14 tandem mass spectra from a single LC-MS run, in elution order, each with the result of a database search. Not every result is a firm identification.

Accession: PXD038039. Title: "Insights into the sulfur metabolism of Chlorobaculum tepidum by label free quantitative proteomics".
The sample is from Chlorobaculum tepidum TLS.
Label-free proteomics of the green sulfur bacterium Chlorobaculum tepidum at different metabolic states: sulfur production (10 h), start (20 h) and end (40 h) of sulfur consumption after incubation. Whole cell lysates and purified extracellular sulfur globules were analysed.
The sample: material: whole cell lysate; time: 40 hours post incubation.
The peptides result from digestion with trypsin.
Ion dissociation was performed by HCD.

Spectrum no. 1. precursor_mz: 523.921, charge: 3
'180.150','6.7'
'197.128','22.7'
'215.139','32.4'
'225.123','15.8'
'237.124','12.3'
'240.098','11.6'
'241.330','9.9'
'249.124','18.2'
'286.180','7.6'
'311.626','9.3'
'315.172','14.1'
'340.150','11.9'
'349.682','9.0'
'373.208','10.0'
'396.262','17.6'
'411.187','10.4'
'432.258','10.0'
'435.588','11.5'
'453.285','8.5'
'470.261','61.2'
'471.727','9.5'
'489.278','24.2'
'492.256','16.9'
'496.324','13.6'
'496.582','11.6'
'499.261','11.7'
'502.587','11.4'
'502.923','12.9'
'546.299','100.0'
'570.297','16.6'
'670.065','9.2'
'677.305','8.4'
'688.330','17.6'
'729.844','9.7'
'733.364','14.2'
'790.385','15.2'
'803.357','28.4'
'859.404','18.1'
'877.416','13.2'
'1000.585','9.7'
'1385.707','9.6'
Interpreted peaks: {"y6": 546.299, "y5": 489.278, "b8-18": 859.404, "b5": 570.297, "b7": 790.385, "b6": 733.364, "b8": 877.416, "precursor-64^3 M+1": 502.923, "b4": 499.261, "precursor-64^3": 502.587, "y4": 432.258}
Candidates:
  INRN[+0.9840]AYGSM[+15.9949]GGGSLR - 60%
  IN[+0.9840]RNAYGSM[+15.9949]GGGSLR - 35%
Protein: Bacteriochlorophyll c-binding protein (csmA, P0A314); Species: Chlorobaculum tepidum

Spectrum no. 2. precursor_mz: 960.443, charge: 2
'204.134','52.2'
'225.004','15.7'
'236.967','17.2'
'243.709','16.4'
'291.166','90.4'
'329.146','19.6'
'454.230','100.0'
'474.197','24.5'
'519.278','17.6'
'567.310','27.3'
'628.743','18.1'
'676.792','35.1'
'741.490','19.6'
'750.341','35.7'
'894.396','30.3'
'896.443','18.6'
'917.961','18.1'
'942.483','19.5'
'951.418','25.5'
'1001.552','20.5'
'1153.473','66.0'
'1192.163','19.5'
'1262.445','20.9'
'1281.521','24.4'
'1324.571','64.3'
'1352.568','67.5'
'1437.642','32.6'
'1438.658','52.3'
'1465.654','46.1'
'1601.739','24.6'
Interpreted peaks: {"y4": 454.230, "y3": 291.166, "b13": 1352.568, "b11": 1153.473, "a13": 1324.571, "y2": 204.134, "b14": 1465.654, "b6": 750.341, "b13^2": 676.792, "b8": 894.396, "y5": 567.310, "b9": 951.418, "b4": 474.197, "b12": 1281.521}
Candidates:
  SDRDIYSGGSDQAIYSGK isolated at M+1 - 99%
Modifications: none; Theoretical neutral mass: 1917.8704 Da; Intensity explained: 66%; Bond coverage: 10 of 17; Protein: LPS-assembly protein LptD central domain-containing protein (CT0523, Q8KF09); Species: Chlorobaculum tepidum

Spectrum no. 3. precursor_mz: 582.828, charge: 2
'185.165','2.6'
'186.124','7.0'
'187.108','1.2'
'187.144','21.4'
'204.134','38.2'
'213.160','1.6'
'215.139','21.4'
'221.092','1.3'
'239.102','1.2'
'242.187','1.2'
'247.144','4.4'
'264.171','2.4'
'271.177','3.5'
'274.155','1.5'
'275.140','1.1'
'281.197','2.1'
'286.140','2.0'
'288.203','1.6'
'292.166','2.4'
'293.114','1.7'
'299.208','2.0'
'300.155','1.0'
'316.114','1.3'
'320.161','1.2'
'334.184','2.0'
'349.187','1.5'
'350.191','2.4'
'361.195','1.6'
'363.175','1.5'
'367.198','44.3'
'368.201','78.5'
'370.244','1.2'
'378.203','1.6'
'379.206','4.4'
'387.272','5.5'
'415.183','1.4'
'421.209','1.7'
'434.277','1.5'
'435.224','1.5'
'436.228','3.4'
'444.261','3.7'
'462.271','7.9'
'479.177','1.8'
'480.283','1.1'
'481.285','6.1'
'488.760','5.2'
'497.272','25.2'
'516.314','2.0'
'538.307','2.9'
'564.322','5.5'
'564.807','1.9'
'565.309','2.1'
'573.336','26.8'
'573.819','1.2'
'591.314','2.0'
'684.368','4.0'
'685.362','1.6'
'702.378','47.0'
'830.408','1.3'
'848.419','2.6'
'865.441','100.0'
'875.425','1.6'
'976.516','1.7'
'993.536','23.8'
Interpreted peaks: {"y7": 865.441, "y6": 702.378, "y5": 573.336, "y8^2": 497.272, "y8": 993.536, "b4": 462.271, "y3": 387.272, "y8-17^2": 488.760, "y6-18": 684.368, "b4-18": 444.261, "y2-17": 271.177, "VI-28 internal": 185.165, "y7-17": 848.419, "KY internal": 292.166, "KY-28 internal": 264.171, "b3-18": 281.197, "GEV internal": 286.140, "y4": 516.314, "b3": 299.208, "b5": 591.314, "YEGE internal": 479.177, "KYE internal": 421.209, "y8-17": 976.516, "YE internal": 293.114, "y2": 288.203, "VI internal": 213.160, "a4": 434.277, "EGEV internal": 415.183, "EGE internal": 316.114, "IK internal": 242.187, "y3-17": 370.244}
Candidates:
  GIKYEGEVIR isolated at M+1 - 99%
Modifications: none; Theoretical neutral mass: 1162.6346 Da; Intensity explained: 52%; Bond coverage: 7 of 9; Protein: Large ribosomal subunit protein uL6 (rplF, Q8KAI6); Species: Chlorobaculum tepidum

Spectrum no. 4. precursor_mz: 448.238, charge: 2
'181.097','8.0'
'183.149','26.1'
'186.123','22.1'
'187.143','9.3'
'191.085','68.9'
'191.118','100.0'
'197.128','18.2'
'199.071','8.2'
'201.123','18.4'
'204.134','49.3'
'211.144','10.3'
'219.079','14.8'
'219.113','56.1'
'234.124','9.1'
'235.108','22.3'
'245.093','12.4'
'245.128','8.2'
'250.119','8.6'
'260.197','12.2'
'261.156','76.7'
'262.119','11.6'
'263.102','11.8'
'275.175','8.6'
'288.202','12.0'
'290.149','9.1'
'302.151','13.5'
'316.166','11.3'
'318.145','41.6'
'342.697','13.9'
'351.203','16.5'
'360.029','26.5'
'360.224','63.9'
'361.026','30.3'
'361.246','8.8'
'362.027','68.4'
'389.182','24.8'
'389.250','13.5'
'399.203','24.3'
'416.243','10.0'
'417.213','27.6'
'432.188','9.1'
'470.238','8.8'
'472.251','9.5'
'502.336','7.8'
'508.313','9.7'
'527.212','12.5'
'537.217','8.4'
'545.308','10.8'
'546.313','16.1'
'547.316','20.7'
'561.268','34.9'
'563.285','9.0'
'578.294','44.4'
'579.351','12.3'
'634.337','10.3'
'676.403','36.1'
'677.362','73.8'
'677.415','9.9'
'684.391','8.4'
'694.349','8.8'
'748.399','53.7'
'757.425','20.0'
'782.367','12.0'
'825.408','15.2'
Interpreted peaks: {"a2": 191.118, "y3": 261.156, "y6": 677.362, "y4": 360.224, "b2": 219.113, "y7": 748.399, "y2": 204.134, "y5": 578.294, "y5-17": 561.268, "VW[+31.9898]V internal": 417.213, "AVW[+31.9898] internal": 389.182, "y2-18": 186.123, "W[+31.9898]VGG internal": 432.188}
Candidates:
  FAVW[+31.9898]VGGK - 90%
Modifications: dioxidation on W4; Theoretical neutral mass: 894.4600 Da; Intensity explained: 43%; Bond coverage: 6 of 7; Protein: Sulfite reductase, dissimilatory-type, beta subunit (dsrB-1, Q8KE39); Species: Chlorobaculum tepidum

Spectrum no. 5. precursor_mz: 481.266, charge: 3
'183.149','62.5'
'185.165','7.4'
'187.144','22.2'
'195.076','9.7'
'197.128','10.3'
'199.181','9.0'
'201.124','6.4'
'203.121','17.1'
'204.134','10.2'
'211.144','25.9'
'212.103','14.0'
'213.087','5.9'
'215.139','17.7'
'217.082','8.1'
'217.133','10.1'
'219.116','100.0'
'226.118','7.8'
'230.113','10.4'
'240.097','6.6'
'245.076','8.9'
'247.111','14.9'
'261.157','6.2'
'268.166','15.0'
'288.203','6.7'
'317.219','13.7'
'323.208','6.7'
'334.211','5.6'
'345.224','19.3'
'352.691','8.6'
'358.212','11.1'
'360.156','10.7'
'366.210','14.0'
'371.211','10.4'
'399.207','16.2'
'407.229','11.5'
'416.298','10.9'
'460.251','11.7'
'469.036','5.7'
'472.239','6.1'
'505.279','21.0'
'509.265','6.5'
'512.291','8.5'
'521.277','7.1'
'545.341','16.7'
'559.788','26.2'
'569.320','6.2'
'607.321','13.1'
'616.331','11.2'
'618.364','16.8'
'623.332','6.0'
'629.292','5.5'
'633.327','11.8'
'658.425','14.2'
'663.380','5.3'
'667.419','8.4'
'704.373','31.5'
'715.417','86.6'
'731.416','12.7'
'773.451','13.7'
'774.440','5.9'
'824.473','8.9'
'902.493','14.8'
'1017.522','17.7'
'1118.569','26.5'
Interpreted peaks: {"a2": 183.149, "y9": 1118.569, "y9^2": 559.788, "b2": 211.144, "y8": 1017.522, "y4": 545.341, "y7": 902.493, "y5": 658.425, "y6": 773.451, "y10-18^2": 607.321, "y10^2": 616.331, "y3": 416.298, "y2": 288.203, "y8^2": 509.265}
Candidates:
  PILTDEDLEKIR - 99%
Modifications: none; Theoretical neutral mass: 1440.7824 Da; Intensity explained: 27%; Bond coverage: 9 of 11; Protein: Glutamate synthase [NADPH] large chain (gltB, Q8KFC6); Species: Chlorobaculum tepidum; Peptide ends: one end was not made by the enzyme

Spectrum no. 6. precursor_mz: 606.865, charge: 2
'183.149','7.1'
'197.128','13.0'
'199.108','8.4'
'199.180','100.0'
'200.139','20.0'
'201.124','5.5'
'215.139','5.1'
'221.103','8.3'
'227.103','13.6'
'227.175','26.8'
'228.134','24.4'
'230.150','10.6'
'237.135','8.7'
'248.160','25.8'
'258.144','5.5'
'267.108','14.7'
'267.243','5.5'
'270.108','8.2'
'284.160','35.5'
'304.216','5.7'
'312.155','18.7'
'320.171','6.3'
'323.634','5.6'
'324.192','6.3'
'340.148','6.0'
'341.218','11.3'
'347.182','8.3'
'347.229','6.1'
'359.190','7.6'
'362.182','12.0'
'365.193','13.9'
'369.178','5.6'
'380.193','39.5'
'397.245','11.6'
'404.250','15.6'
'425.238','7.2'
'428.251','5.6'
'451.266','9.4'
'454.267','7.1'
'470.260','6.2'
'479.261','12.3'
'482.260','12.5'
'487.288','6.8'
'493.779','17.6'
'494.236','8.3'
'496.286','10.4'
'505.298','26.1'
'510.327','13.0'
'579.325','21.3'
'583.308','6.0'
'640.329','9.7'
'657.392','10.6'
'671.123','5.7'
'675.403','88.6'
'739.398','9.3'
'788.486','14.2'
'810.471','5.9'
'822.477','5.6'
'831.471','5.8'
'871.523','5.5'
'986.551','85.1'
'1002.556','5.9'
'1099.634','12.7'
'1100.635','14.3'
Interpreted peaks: {"a2": 199.180, "y7": 675.403, "y10": 986.551, "b2": 227.175, "y5": 505.298, "y2": 248.160, "LDT[-18.0106] internal": 312.155, "y10^2": 493.779, "y4": 404.250, "y11 M+1": 1100.635, "y8": 788.486, "T[-18.0106]I internal": 197.128, "y11": 1099.634, "a4": 397.245, "y2-18": 230.150, "y7-18": 657.392, "TGVT internal": 359.190, "b4": 425.238, "y5-18": 487.288, "b3-18": 324.192, "y3": 347.229, "DT[-18.0106]IG internal": 369.178, "y9": 871.523, "TGV internal": 258.144, "VT internal": 201.124, "IT internal": 215.139}
Candidates:
  LLDT[-18.0106]IGITGVTK - 45%
  LLD[-18.0106]TIGITGVTK - 45%
Protein: Glutamine synthetase (glnA, Q8KCK4); Species: Chlorobaculum tepidum

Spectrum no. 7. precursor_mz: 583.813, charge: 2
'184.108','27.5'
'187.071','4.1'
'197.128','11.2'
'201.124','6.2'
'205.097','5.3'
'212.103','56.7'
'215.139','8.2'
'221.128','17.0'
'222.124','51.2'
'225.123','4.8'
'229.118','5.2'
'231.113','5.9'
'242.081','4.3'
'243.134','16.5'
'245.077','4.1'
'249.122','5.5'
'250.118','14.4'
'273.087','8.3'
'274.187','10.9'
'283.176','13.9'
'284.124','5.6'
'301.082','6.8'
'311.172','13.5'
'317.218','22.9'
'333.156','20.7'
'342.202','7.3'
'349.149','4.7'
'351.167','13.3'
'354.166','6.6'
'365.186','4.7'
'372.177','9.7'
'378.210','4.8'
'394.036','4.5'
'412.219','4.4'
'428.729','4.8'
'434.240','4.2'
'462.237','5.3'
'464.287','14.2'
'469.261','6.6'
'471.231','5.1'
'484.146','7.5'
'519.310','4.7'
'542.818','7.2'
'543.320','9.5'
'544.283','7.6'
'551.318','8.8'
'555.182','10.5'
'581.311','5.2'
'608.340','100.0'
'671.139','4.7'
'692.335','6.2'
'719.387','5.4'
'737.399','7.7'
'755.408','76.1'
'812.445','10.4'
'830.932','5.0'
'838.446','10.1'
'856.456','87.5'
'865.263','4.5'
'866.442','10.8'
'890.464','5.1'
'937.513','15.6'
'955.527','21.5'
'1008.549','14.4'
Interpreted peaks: {"y6": 608.340, "y8": 856.456, "y7": 755.408, "b3": 212.103, "a3": 184.108, "y3": 317.218, "y9": 955.527, "TF-28 internal": 221.128, "y9-18": 937.513, "y10-18": 1008.549, "y4": 464.287, "a4": 283.176, "b4": 311.172, "y8-18": 838.446, "y5": 551.318, "y7-18": 737.399, "y9-18^2": 469.261, "VT internal": 201.124, "TF-18 internal": 231.113, "TF internal": 249.122, "FG internal": 205.097, "y7^2": 378.210, "y8^2": 428.729, "GSFG internal": 349.149, "b5": 412.219}
Candidates:
  GT[-18.0106]AVTFGSFGLK - 50%

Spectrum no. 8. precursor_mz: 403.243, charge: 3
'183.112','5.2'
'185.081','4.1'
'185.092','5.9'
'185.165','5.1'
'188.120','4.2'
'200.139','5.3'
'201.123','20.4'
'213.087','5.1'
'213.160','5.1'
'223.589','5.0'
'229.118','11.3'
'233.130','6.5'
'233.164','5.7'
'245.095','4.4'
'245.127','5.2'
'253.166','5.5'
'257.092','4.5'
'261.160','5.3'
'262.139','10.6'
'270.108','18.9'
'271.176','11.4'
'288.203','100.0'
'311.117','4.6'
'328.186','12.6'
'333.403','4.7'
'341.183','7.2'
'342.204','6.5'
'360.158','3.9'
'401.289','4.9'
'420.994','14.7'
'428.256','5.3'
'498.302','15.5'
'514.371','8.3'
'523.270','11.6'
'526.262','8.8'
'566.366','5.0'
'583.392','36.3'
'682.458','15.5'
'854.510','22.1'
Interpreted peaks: {"y2": 288.203, "y5": 583.392, "y8": 854.510, "PGD internal": 270.108, "y6": 682.458, "DVL internal": 328.186, "y2-17": 271.176, "b6": 526.262, "AK internal": 200.139, "LS[-18.0106] internal": 183.112, "VL-28 internal": 185.165, "VL internal": 213.160, "y5-17": 566.366, "y3": 401.289}
Candidates:
  GAKPGDVLS[-18.0106]ILR - 40%

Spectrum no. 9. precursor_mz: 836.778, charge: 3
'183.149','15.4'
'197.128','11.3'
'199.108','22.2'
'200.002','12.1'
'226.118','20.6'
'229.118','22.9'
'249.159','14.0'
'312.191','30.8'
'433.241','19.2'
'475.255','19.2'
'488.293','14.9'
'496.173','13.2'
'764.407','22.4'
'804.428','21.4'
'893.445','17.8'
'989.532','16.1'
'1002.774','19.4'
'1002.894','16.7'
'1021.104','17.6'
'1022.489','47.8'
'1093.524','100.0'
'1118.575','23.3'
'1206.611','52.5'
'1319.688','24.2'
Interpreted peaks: {"y9": 1093.524, "y10": 1206.611, "y8": 1022.489, "b3": 312.191, "y11": 1319.688, "y6": 764.407, "b2": 199.108, "b4": 475.255, "y7": 893.445, "y4": 488.293}
Candidates:
  TPLYIGSKNDVLIAEEFEQGKR isolated at M+1 - 90%
Modifications: none; Theoretical neutral mass: 2506.3068 Da; Intensity explained: 59%; Bond coverage: 10 of 21; Protein: Fructose-1,6-bisphosphatase class 1 (fbp, Q8KFG8); Species: Chlorobaculum tepidum

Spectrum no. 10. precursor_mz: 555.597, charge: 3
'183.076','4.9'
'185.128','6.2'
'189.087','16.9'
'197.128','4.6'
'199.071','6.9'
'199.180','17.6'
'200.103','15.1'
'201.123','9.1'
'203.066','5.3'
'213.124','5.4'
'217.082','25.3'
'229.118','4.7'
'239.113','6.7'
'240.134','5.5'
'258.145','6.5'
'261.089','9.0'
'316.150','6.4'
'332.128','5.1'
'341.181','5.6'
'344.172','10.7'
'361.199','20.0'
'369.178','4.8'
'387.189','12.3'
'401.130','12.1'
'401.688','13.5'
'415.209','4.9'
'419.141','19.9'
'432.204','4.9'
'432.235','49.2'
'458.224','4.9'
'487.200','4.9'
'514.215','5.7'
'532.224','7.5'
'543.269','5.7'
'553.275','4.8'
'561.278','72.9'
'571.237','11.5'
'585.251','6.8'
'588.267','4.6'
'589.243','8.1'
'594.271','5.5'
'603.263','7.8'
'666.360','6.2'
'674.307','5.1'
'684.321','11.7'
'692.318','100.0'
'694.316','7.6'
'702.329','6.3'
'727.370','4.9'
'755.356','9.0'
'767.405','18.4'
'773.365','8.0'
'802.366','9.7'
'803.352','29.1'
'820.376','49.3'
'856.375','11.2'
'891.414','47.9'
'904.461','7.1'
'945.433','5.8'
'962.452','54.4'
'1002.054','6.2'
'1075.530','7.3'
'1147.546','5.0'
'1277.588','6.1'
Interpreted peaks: {"y5": 692.318, "y4": 561.278, "y8": 962.452, "y6": 820.376, "y3": 432.235, "y7": 891.414, "y6-17": 803.352, "SE internal": 217.082, "y2": 361.199, "SESD internal": 419.141, "SE-28 internal": 189.087, "AQ internal": 200.103, "y6-18^2": 401.688, "b4": 387.189, "b7-18": 684.321, "b6-18": 571.237, "y2-17": 344.172, "y6-18": 802.366, "LS internal": 201.123, "b8-18": 755.356, "ME internal": 261.089, "b6": 589.243, "b8": 773.365, "y9": 1075.530, "SE-18 internal": 199.071, "b3": 258.145, "SDI internal": 316.150, "b7": 702.329, "IA internal": 185.128, "y11": 1277.588, "y8-17": 945.433, "y4-18": 543.269, "b3-18": 240.134, "SD internal": 203.066, "y5-18": 674.307, "MEA internal": 332.128, "y3-17": 415.209, "b4-18": 369.178, "DI internal": 229.118}
Candidates:
  GLSESDIAAQMEAWR isolated at M+1 - 99%
Modifications: none; Theoretical neutral mass: 1662.7672 Da; Intensity explained: 80%; Bond coverage: 10 of 14; Protein: Small ribosomal subunit protein bS16 (rpsP, Q8KD88); Species: Chlorobaculum tepidum

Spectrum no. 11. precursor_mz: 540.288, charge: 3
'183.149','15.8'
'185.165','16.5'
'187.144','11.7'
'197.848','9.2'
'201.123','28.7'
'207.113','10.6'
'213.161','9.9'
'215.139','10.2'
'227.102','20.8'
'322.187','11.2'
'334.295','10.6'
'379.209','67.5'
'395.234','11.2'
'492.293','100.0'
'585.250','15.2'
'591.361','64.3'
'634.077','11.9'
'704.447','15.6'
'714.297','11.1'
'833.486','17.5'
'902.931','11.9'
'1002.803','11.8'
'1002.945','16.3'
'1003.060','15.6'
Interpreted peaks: {"y4": 492.293, "y3": 379.209, "y5": 591.361, "b2": 201.123, "PE internal": 227.102, "y7": 833.486, "LV-28 internal": 185.165, "y6": 704.447, "y2": 322.187, "LV internal": 213.161}
Candidates:
  TVTGPEAEELVLGFR isolated at M+1 - 99%
Modifications: none; Theoretical neutral mass: 1616.8410 Da; Intensity explained: 67%; Bond coverage: 7 of 14; Protein: Peptidase, M16 family (CT1548, Q8KC77); Species: Chlorobaculum tepidum

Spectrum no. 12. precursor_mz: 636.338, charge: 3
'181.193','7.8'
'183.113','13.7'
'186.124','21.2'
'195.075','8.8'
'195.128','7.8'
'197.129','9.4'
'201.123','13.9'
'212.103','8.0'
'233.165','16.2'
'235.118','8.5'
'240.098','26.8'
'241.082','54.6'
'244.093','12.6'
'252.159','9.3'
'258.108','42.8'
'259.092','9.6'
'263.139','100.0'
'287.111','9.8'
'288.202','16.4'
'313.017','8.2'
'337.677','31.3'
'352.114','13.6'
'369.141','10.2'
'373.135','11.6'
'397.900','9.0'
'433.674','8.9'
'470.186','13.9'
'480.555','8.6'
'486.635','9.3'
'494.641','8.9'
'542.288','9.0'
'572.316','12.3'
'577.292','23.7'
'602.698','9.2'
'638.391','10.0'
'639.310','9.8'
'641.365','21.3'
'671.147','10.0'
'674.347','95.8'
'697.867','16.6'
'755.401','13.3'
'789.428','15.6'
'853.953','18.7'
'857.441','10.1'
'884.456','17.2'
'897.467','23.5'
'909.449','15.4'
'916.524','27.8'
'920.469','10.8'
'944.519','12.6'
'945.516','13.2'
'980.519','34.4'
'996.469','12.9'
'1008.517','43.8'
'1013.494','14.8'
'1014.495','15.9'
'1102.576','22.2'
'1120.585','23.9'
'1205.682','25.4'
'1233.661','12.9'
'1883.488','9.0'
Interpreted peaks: {"y6": 674.347, "y6^2": 337.677, "a12": 1205.682, "b11": 1120.585, "y5": 577.292, "y17^2": 897.467, "b11-18": 1102.576, "y16^2": 853.953, "y15^2": 789.428, "b2": 201.123, "b2-18": 183.113, "b12": 1233.661, "y11^2": 572.316, "b9": 920.469, "y8-17": 857.441}
Candidates:
  LSELAEVVGLSIPSVSER with a sodium ion in place of a proton (+21.982 Da) (unlocalised) - 40%

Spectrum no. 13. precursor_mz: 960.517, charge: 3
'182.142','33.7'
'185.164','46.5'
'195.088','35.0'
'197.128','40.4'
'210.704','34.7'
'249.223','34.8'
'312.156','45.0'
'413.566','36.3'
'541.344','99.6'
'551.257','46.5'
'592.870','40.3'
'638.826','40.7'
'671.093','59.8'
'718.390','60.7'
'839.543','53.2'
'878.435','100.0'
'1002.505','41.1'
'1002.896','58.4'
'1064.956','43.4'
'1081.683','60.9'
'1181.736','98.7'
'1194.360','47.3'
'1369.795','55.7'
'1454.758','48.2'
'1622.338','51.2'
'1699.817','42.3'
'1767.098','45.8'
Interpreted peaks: {"y5": 541.344, "y12": 1181.736, "b7": 718.390, "y14": 1369.795, "y8": 839.543, "b2": 195.088}
Candidates:
  HGPLEALFTVNEEAGMTGALGLKPGVLR isolated at M+2 - 60%

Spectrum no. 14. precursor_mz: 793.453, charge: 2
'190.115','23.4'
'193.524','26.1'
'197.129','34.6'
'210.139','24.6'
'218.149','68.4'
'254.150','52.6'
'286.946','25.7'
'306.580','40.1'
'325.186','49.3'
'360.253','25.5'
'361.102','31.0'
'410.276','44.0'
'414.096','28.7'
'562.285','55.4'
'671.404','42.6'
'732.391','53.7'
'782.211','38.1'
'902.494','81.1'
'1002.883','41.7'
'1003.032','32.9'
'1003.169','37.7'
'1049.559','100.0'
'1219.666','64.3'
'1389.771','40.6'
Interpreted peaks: {"y11": 1049.559, "y10": 902.494, "y2": 218.149, "y13": 1219.666, "y6": 562.285, "y8": 732.391, "b3": 254.150, "PGLG internal": 325.186, "y15": 1389.771, "b2": 197.129}
Candidates:
  VPGLGLFGLGLSAADAK - 99%
Modifications: none; Theoretical neutral mass: 1584.8875 Da; Intensity explained: 56%; Bond coverage: 8 of 16; Protein: Oxidoreductase, short-chain dehydrogenase/reductase family (CT1774, Q8KBL2); Species: Chlorobaculum tepidum; Peptide ends: one end was not made by the enzyme